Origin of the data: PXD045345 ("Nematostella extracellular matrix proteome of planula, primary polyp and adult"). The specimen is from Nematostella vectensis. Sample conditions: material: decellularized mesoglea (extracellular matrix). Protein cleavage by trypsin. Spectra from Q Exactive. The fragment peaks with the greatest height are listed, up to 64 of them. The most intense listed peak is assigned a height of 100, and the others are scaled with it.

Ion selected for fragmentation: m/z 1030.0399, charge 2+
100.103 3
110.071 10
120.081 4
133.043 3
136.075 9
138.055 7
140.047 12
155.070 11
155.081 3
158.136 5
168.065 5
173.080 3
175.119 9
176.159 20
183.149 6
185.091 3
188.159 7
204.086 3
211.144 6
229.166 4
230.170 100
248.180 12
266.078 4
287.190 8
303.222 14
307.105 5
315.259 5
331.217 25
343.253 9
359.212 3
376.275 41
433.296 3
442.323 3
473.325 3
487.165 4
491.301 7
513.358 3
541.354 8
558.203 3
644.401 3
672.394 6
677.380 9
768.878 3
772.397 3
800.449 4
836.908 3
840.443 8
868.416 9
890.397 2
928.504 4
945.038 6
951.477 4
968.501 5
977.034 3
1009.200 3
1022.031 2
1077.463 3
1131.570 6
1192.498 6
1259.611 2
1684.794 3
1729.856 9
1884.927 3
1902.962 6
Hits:
1) (+229.16)-TPLMQQYQYWDK(+229.16), 99%
Modifications: a TMT 6/10/11-plex tag on the N-terminus and a TMT 6/10/11-plex tag on K12
Elemental formula: C90[13C]8H145N19[15N]2O25S
Monoisotopic mass: 2058.0650 Da
Order not shown by the fragments: P2-L3
Explained peaks: immonium Y = 136.075; tag ion = 230.170; a1 = 303.222; b1 = 331.217; y1 = 376.275; y2 = 491.301; a3 = 513.358; b3 = 541.354; a4 = 644.401; b4 = 672.394; y3 = 677.380; b5 = 800.449; y4 = 840.443; b6 = 928.504; y5-17 = 951.477; y5 = 968.501; y6 = 1131.570; y7 = 1259.611